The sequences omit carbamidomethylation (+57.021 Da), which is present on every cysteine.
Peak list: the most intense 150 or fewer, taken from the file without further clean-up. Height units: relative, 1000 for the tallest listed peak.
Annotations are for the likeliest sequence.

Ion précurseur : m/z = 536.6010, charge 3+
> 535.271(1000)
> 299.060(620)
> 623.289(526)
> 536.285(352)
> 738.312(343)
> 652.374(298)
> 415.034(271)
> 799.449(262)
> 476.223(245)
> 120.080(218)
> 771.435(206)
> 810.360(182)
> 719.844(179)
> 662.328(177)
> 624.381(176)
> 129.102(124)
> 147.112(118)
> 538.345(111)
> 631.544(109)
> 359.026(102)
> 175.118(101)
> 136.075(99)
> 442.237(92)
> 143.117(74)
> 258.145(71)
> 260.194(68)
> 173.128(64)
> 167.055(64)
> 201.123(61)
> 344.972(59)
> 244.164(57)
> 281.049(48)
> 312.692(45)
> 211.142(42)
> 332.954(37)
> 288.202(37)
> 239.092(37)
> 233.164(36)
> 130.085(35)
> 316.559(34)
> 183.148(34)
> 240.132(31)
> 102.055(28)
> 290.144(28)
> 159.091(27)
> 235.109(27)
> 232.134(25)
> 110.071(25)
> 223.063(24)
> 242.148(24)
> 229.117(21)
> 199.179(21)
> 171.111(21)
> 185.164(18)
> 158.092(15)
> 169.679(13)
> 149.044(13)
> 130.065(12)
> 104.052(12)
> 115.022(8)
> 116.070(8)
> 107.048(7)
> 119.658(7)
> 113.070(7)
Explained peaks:
120.080  imm. F
143.117  a(2)
158.092  y(1)-NH3
159.091  imm. W
171.111  b(2)
175.118  y(1)
258.145  a(3)
290.144  y(2)
442.237  b(4)
476.223  y(3)
623.289  y(4)
624.381  a(6)
652.374  b(6)
738.312  y(5)
799.449  b(7)
Top candidate: AVDRPLFADFWDR (prob. 0.99)
Molecular formula: C75H106N20O20 | Calculated mass: 1606.7892 Da | Explained intensity: 35% | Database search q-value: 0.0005 | Source protein: tRNA 4-demethylwyosine synthase (AdoMet-dependent) (PPAR00522_LOCUS16277, A0A7S0V940) | Protein positions: 657-669 | Neutral mass: 1606.781 Da | Stretches of unproven order: A1-V2, D3-R4, P5-L6

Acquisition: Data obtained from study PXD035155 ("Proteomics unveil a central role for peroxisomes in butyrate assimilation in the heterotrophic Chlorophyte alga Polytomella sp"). Species sampled: Polytomella sp. SAG 198.80. The sample: strain: SAG 198.80; material: cells; medium: HAP medium with acetate (1 gC/L); time: exponential growth phase. The protein sample was treated with trypsin for digestion. For these measurements the instrument was Q Exactive HF.